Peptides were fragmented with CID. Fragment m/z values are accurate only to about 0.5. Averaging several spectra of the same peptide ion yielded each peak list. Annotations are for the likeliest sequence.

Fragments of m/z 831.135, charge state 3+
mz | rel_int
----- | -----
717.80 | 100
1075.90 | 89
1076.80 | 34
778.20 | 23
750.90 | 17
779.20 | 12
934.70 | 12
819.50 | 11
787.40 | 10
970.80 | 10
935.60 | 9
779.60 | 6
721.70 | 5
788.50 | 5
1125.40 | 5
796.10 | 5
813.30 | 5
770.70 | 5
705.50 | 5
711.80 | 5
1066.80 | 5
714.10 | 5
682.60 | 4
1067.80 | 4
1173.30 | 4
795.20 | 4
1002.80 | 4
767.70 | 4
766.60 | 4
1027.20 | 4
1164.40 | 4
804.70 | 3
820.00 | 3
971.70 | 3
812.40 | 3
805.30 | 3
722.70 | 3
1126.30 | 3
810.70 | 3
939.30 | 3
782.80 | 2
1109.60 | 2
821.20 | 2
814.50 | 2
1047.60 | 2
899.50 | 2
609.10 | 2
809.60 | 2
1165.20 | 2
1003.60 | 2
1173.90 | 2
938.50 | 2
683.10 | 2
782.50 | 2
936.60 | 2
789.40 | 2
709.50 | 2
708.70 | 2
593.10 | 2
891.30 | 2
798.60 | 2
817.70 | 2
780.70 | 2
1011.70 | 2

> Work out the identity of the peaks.
ion	m/z
y7	787.40
y8 +F	934.70
y9 +L	1047.60
y17^2	970.80
y19^2 +PI	1075.90
y19^3	717.80
y20^3 +V	750.90
y7+i	788.50

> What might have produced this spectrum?
ELVPIAAQLDKEHLFPTSQVKK
Confidence: 0.99